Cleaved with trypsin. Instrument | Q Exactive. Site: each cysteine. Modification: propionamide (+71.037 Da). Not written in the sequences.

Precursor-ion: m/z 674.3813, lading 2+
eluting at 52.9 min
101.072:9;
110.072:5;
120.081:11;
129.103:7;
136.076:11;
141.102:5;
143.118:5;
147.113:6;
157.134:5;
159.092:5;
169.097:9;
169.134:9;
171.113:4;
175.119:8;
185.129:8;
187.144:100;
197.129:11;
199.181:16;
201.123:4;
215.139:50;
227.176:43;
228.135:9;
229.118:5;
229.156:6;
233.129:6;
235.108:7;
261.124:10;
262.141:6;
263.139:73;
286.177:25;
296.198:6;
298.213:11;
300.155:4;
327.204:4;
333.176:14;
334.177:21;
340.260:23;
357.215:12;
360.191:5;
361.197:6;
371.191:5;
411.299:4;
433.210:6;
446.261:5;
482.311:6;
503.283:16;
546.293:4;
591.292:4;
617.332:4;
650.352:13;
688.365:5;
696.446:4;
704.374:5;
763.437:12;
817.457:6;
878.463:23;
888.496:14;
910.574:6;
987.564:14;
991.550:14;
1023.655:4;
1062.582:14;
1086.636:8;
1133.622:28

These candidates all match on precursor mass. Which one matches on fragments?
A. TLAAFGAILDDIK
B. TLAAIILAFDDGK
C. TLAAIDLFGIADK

C

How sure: 99%
Peaks accounted for:
y1	147.113
y2	262.141
y3	333.176
y4	446.261
y5	503.283
y6	650.352
y7	763.437
y8	878.463
y9	991.550
y10	1062.582
y11	1133.622
b2	215.139
b3	286.177
b4	357.215
y1-18	129.103
b2-18	197.129
a2	187.144
internal-GI-28	143.118
internal-LA-28	157.134
internal-GI	171.113
internal-LA	185.129
internal-ID-28	201.123
internal-ID	229.118
internal-AID	300.155
internal-AAID	371.191
internal-DLFG	433.210
Imm-F	120.081